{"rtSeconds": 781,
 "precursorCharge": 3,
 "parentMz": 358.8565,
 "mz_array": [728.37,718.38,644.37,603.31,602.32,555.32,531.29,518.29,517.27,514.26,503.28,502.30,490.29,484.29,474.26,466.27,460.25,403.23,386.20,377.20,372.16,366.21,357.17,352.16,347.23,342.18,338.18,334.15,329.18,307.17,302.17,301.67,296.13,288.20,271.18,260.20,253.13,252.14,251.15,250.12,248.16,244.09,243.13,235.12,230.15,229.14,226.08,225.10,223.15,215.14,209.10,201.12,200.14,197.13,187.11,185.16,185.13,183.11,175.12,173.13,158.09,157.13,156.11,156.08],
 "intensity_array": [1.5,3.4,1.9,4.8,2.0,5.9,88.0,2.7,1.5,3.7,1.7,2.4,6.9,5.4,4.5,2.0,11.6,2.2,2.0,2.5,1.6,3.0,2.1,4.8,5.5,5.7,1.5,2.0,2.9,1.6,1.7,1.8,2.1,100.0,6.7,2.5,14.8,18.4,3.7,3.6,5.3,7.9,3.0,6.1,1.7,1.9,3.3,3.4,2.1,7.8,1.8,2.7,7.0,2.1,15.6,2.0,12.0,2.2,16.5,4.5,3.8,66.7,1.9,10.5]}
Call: LENYAHSLK
Match probability: 0.90
Error: -2.7 ppm
Share of listed intensity explained: 8%
From protein: Endoplasmic reticulum chaperone BiP (KAR2, P16474)
Position in protein: 585-593
Species: Saccharomyces cerevisiae
Labelled peaks: 215.14 is a2, 555.32 is y5, 347.23 is y3, 484.29 is y4, 718.38 is y6, 243.13 is b2, 329.18 is a3, 260.20 is y2, 357.17 is b3, 466.27 is y4-H2O

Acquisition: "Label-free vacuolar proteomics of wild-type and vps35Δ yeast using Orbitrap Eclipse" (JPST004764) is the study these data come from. Species: Saccharomyces cerevisiae. Conditions of this sample: strain: BY4741; material: isolated vacuoles; genotype: vps35 deletion; time: stationary phase. Digestion protease: trypsin. Setup: Orbitrap Eclipse, HCD.